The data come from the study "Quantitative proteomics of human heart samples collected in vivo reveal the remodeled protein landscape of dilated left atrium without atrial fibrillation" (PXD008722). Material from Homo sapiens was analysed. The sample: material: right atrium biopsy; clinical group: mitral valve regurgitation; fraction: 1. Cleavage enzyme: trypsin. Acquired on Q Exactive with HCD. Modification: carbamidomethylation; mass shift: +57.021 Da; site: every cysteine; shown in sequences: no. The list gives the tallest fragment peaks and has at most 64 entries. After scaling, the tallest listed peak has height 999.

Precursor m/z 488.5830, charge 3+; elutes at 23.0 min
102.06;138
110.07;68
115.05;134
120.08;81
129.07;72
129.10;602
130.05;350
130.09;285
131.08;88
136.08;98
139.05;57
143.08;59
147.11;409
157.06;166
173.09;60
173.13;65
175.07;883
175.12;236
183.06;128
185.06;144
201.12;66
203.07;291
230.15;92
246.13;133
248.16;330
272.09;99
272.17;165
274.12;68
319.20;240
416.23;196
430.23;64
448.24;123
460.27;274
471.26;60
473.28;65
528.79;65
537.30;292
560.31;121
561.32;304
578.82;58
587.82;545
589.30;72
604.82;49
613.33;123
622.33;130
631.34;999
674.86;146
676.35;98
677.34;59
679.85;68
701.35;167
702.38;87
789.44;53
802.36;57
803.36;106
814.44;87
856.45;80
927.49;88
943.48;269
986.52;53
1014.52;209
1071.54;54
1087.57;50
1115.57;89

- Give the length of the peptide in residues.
  Number of residues: 13.

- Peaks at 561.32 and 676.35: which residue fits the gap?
  The spacing comes out at 115.03. That corresponds to aspartate (D), residue mass 115.03.

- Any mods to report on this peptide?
  No modifications to list.

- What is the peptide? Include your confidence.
  DSSTQRLDLEATK
Probability: 0.99
Other contenders: none

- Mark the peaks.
  631.34: y(11)^2, 175.07: a(2), 129.10: y(1)-18, 587.82: y(10)^2, 147.11: y(1), 248.16: y(2), 561.32: y(5), 537.30: y(9)^2, 203.07: b(2), 130.09: y(1)-17, 319.20: y(3), 674.86: y(12)^2, 185.06: b(2)-18, 102.06: imm(E), 622.33: y(11)-18^2, 448.24: y(4), 272.09: b(3)-18, 676.35: y(6), 230.15: y(2)-18, 528.79: y(9)-17^2, 473.28: y(8)^2, 430.23: y(4)-18, 173.09: int. AT, 578.82: y(10)-18^2, 789.44: y(7)

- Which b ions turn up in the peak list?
  b2.

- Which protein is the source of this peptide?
  Myocilin (MYOC, Q99972), residues 77 to 89.

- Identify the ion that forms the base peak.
  Ion y(11)^2 is the peak at m/z 631.34: the last 11 residues (STQRLDLEATK), charge 2+.

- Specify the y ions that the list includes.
  y1, y2, y3, y4, y5, y6, y7, y8, y9, y10, y11 and y12.